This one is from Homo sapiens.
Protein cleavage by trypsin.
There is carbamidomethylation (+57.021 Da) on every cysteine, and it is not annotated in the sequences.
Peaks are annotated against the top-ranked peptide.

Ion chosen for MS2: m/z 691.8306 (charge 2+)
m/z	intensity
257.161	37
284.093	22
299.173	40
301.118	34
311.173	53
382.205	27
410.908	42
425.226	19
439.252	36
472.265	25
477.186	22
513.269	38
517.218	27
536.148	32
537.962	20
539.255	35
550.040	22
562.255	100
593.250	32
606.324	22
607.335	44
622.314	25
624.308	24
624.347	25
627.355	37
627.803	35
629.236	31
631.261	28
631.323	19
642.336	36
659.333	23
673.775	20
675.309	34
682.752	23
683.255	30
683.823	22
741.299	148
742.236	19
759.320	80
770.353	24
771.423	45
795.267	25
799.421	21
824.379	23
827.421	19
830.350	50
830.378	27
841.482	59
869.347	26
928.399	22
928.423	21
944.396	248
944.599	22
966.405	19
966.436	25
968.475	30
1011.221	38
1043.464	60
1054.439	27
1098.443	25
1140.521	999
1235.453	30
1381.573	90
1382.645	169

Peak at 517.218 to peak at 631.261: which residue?
A difference of 114.043 is observed; it matches asparagine (N), residue mass 114.043.

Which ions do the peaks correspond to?
m/z 257.16: y2-17
m/z 311.17: int(PVN)
m/z 439.25: b4
m/z 517.22: y3
m/z 562.26: y9-17(2+)
m/z 606.32: b6-18
m/z 624.31: int(PVNAQN)
m/z 624.35: b6
m/z 631.26: y4
m/z 759.32: y5
m/z 830.35: y6
m/z 944.40: y7
m/z 1043.46: y8
m/z 1140.52: y9
m/z 1382.65: parent

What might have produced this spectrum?
ELPVNAQNY[+79.9663]VR (0.99)

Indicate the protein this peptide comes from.
Adenylosuccinate synthetase isozyme 2 (ADSS2, P30520), residues 420 to 430.

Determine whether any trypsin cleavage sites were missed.
No, none.

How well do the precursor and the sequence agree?
Referenced to the computed m/z of 691.8268, the error is +5.4 ppm.